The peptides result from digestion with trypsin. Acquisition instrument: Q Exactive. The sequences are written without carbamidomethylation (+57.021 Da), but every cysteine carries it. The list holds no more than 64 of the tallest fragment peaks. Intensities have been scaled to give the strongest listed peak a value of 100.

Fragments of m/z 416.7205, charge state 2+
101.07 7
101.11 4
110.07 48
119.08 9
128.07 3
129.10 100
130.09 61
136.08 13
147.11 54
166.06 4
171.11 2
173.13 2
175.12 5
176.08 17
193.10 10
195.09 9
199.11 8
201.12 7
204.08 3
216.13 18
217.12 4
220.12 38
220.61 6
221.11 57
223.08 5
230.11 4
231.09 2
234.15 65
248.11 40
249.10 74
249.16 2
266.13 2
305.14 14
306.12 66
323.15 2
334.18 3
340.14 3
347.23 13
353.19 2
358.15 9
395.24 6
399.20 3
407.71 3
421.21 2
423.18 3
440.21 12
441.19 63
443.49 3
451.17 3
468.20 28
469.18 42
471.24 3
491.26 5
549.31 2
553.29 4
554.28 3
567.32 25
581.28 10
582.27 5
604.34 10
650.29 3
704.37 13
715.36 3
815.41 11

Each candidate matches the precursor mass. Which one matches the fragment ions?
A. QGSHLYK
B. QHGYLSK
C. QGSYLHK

B

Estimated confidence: 0.99
Labelled peaks: 101.07 (a1) | 101.11 (imm K) | 110.07 (imm H) | 129.10 (y1-H2O) | 130.09 (y1-NH3) | 136.08 (imm Y) | 147.11 (y1) | 173.13 (int(LS-CO)) | 195.09 (int(HG)) | 201.12 (int(LS)) | 216.13 (y2-H2O) | 217.12 (y2-NH3) | 234.15 (y2) | 248.11 (b2-H2O) | 249.10 (b2-NH3) | 266.13 (b2) | 305.14 (b3-H2O) | 306.12 (b3-NH3) | 323.15 (b3) | 334.18 (int(GYL)) | 347.23 (y3) | 358.15 (int(HGY)) | 407.71 (p-H2O^2+) | 421.21 (int(GYLS)) | 468.20 (b4-H2O) | 469.18 (b4-NH3) | 471.24 (int(HGYL)) | 549.31 (y5-H2O) | 567.32 (y5) | 581.28 (b5-H2O) | 582.27 (b5-NH3) | 704.37 (y6)